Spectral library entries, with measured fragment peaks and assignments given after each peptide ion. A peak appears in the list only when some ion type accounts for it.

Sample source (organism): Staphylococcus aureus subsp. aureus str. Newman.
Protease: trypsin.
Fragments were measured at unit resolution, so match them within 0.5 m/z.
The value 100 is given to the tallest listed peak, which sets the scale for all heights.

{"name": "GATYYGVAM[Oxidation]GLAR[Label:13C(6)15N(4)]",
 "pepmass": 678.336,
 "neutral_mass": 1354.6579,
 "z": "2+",
 "m_z": [256.2,375.2,426.3,482.3,538.3,556.2,563.9,573.4,614.5,644.5,669.2,694.4,712.4,743.5,765.5,783.6,800.5,930.5,963.6,1100.6,1126.7,1171.6],
 "height": [9,7,19,11,34,32,30,28,17,74,99,27,19,16,15,13,100,17,58,19,7,14],
 "ion": ["y2","b4-H2O","y4","y9++","b5-H2O","b5","y10++","y5","y11++","y6","parent-H2O++","b7-H2O","b7","y7","b8-H2O","b8 or y8-NH3","y8","b9","y9","b11","y10","b12"]}
Estimated probability: 99%

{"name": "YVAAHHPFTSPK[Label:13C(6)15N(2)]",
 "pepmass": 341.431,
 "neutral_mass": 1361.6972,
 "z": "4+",
 "m_z": [136.0,155.1,235.2,245.2,252.2,263.1,367.6,400.7,440.3,462.5,480.0,504.0,515.4,550.8,556.2,587.4,588.5],
 "height": [11,4,20,3,8,13,54,100,22,9,6,10,6,6,4,9,2],
 "ion": ["immonium Y","y1","a2 or y2-NH3","b2-H2O","y2","b2","y10+++","y11+++","y4","b8++","y8++","b9-H2O++","y9++","y10++","b10++","y5","y5 isotope"]}
Estimated probability: 99%

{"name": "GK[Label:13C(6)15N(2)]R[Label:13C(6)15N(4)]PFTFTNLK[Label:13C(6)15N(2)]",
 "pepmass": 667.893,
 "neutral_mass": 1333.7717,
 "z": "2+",
 "m_z": [268.2,342.2,360.3,365.3,382.3,483.4,591.0,658.8,705.6,835.5,852.6,853.6,935.6,953.7,954.6,975.6,976.6,1067.6,1068.7,1152.7,1180.8,1181.7],
 "height": [10,6,15,8,8,11,78,100,8,5,20,7,12,19,7,49,20,38,20,15,41,19],
 "ion": ["y2","b3-H2O","b3","y3-NH3","y3","y4","b10++","parent-H2O++","b6","b7-NH3","b7","b7 isotope","b8-H2O","b8","b8 isotope","y8","y8 isotope","b9","b9 isotope","a10","b10","b10 isotope"]}
Estimated probability: 98%

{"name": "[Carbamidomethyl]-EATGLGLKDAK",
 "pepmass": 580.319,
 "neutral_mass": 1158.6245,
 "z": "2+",
 "m_z": [218.1,461.4,487.5,571.4,631.4,632.5,801.7,902.6,903.7,924.6,925.7,942.6,943.6],
 "height": [6,1,3,100,5,1,4,6,1,15,2,12,2],
 "ion": ["y2","y4","y10++","parent-H2O++","y6","y6 isotope","y8","y9","y9 isotope","b9-H2O","b9-H2O isotope","b9","b9 isotope"]}
Estimated probability: 90%

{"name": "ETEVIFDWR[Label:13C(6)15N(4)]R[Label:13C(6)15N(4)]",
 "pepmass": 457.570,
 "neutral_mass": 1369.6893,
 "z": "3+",
 "m_z": [185.2,269.2,326.7,333.3,342.2,400.2,441.2,447.9,506.3,519.5,537.5,554.3,555.2,570.8,634.4,652.4],
 "height": [12,100,22,3,5,70,20,21,15,5,9,10,2,8,16,10],
 "ion": ["y1","y3++","y4++","y2-H2O","b3-H2O","y5++","b4-H2O","y6-H2O++","y7++","y3-H2O","y3","b5-H2O","b5-H2O isotope","y8++","y4-H2O","y4"]}
Estimated probability: 99%